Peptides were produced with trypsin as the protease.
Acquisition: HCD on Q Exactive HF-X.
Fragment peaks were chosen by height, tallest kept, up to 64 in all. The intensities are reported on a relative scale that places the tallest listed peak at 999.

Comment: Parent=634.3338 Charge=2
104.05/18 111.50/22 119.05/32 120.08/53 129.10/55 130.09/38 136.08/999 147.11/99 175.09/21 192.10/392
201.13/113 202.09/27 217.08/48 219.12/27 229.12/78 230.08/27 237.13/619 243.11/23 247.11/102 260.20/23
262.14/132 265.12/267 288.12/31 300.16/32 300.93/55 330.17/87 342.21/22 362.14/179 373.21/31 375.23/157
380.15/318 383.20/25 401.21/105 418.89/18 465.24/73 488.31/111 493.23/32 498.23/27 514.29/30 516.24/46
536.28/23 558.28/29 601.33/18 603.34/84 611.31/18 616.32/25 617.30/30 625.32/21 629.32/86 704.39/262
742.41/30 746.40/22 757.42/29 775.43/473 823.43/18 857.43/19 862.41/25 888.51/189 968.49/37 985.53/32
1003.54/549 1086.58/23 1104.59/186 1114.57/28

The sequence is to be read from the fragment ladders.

The neutral mass of the precursor (m/z 634.3338, 2+) is 1266.653 Da.

The y ions, taken from the C-terminus, build up from water plus a proton (19.018):
y1 147.11: +128.09 = K
y2 262.14: +115.03 = D
y3 375.23: +113.09 = L/I
y4 488.31: +113.08 = L/I
y5 603.34: +115.03 = D
y6 704.39: +101.05 = T
y7 775.43: +71.04 = A
y8 888.51: +113.08 = L/I
y9 1003.54: +115.03 = D
y10 1104.59: +101.05 = T
Last y -> MH+ (whole peptide): 163.07 = Y

Stepping through the b ions from the N-terminus, beginning from a proton (1.007):
b2 265.12: +264.11 = tentatively T + Y, order unknown
b3 380.15: +115.03 = D
b4 493.23: +113.08 = L/I

We match the spectrum to YTDLATDILDK, calculated mass 1266.634 Da. The mass differences alone cannot distinguish L from I.

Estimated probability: 0.99
Interpreted peaks: 136.08 [imm. Y], 237.13 [a2], 1003.54 [y9], 775.43 [y7], 380.15 [b3], 265.12 [b2], 704.39 [y6], 888.51 [y8], 1104.59 [y10], 362.14 [b3-H2O], 375.23 [y3], 262.14 [y2], 201.13 [int DL-CO], 488.31 [y4], 401.21 [int TDLA], 247.11 [b2-H2O], 147.11 [y1], 330.17 [int TDL], 603.34 [y5], 229.12 [int DL], 465.24 [a4], 129.10 [y1-H2O], 217.08 [int TD], 130.09 [y1-NH3], 985.53 [y9-H2O], 493.23 [b4], 300.16 [int DLA], 288.12 [int ATD], 757.42 [y7-H2O], 1086.58 [y10-H2O], 342.21 [int DIL], 625.32 [precursor-H2O++]